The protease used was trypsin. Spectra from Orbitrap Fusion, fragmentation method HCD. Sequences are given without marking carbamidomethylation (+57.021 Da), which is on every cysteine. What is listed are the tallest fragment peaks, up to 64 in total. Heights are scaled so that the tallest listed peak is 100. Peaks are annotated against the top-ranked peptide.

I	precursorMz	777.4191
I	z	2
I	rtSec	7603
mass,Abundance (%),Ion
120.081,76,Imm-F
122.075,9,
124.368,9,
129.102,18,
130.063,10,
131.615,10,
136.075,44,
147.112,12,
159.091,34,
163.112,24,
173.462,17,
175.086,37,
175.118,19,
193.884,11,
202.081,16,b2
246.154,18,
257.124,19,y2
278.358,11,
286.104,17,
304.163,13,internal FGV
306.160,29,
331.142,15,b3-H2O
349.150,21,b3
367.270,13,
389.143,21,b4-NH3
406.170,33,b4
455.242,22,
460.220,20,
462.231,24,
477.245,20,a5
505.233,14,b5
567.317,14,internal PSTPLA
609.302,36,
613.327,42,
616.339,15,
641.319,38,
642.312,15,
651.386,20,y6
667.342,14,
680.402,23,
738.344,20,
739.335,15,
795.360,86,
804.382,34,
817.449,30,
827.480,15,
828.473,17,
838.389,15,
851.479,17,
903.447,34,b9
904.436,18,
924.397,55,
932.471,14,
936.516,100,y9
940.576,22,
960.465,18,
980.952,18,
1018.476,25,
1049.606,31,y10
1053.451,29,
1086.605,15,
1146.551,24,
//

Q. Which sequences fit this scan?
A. NSFGVIPSTPLAIHT
Probability: 0.99

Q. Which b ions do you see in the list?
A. b2, b3, b4, b5 and b9.

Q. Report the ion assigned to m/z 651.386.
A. Assignment for m/z 651.386: y6, i.e. the last 6 residues (PLAIHT), charge 1+.